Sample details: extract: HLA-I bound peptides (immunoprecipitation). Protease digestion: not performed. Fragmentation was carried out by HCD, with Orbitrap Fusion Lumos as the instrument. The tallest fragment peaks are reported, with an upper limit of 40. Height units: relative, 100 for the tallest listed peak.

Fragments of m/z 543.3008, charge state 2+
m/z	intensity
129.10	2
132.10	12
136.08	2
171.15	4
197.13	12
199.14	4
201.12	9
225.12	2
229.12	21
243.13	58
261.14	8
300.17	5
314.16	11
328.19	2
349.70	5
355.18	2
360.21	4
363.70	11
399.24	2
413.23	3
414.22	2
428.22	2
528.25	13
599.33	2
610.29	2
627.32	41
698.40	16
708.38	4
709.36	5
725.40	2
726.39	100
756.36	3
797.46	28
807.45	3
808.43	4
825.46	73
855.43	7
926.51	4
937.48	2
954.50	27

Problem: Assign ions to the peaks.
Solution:
- y1, 132.10
- y2, 261.14
- y3, 360.21
- b4, 528.25
- b5, 627.32
- b5(2+), 314.16
- b6, 726.39
- b6(2+), 363.70
- b7, 825.46
- b7(2+), 413.23
- b8, 954.50
- y2-H2O, 243.13
- b5-NH3, 610.29
- b6-H2O, 708.38
- b6-NH3, 709.36
- b6-NH3(2+), 355.18
- b7-H2O, 807.45
- b7-NH3, 808.43
- b8-NH3, 937.48
- a5, 599.33
- a6, 698.40
- a7, 797.46
- a8, 926.51
- int VV-CO, 171.15
- int VV, 199.14
- int EV-CO, 201.12
- int EV, 229.12
- int EVV, 328.19

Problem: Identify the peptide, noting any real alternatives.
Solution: QRNEVVVEL
How sure: 99%
Competing matches: none

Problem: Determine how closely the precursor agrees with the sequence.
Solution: theoretical_mz=543.3011; error=-0.6 ppm.

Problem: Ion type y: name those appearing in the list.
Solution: y1, y2 and y3.